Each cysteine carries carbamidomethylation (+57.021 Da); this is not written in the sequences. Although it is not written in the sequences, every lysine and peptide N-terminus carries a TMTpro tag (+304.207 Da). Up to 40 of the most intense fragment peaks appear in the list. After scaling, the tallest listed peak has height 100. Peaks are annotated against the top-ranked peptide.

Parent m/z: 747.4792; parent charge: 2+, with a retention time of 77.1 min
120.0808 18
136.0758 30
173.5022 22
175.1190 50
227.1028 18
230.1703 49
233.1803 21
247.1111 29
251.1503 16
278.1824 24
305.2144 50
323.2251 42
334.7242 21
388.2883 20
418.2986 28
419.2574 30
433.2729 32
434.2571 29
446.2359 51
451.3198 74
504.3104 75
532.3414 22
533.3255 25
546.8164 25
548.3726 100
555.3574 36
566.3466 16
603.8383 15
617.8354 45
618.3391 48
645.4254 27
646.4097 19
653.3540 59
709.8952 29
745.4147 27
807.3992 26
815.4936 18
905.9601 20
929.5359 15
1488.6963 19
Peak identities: 451.3198 = y1+, 548.3726 = y2+, 419.2574 = b1+, 532.3414 = b2+, 645.4254 = b3+, 815.4936 = b5-H2O+, 305.2144 = cleaved tag
Peptide matches:
1. NLLSTLPK	high, 98%
Modifications: only the fixed ones
Formula: C56[13C]14H122N12[15N]4O18
Matched intensity: 24%
Order not fixed by the main ion series: S4-L6

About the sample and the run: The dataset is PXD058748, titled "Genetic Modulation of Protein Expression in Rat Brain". The specimen is from Rattus norvegicus. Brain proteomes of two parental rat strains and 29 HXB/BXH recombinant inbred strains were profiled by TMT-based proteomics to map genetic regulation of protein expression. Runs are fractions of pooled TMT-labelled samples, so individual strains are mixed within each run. Proteolysis: trypsin. Precursors were fragmented using HCD; instrument: Orbitrap Fusion.